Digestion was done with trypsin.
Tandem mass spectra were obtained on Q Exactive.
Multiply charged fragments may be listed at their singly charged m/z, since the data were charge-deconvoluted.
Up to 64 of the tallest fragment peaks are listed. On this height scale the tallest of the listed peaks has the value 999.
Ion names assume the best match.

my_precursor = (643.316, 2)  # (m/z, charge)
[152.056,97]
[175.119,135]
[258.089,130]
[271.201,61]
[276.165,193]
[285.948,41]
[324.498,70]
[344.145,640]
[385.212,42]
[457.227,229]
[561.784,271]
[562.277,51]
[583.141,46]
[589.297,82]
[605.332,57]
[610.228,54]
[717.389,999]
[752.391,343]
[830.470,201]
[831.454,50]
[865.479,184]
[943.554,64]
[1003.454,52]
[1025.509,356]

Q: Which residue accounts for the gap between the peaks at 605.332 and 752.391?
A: Here the gap is 147.059, a match for phenylalanine (F) with its residue mass of 147.068.

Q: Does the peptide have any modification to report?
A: Yes. Reportable: carbamidomethylation on C3.

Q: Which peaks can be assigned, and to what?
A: 175.12 y1 +R, 276.17 y2 +T, 605.33 y5 +TVE, 752.39 y6 +F, 865.48 y7 +L, 1025.51 y8 +C[+57.0215], 561.78 y9^2+ +P

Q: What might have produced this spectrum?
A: YPC[+57.0215]LFTVETR
Chance of being right: 99%